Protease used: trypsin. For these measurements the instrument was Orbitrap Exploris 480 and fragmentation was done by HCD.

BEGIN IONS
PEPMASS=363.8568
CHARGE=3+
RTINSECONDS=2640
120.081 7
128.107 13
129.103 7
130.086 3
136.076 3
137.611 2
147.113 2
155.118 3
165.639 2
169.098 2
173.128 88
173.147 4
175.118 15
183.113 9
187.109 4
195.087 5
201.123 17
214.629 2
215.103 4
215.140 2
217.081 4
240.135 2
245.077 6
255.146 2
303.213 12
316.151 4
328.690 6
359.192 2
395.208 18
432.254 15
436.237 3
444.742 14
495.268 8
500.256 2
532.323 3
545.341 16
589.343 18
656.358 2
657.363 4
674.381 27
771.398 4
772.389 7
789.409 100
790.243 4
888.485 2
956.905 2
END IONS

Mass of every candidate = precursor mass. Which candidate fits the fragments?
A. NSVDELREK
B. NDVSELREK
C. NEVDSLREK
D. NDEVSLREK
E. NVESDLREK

Answer A: NSVDELREK. Looking at matched b and y ions, we get 8 for A, 4 for B, 3 for C, 3 for D and 3 for E.

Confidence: 0.98
Annotation: 147.113 (y(1)), 432.254 (y(3)), 545.341 (y(4)), 674.381 (y(5)), 789.409 (y(6)), 395.208 (y(6)^2), 888.485 (y(7)), 444.742 (y(7)^2), 129.103 (y(1)-H2O), 130.086 (y(1)-NH3), 657.363 (y(5)-NH3), 328.690 (y(5)-H2O^2), 771.398 (y(6)-H2O), 772.389 (y(6)-NH3), 169.098 (SV-H2O internal), 187.109 (SV internal), 215.103 (VD internal), 217.081 (DE-CO internal), 245.077 (DE internal)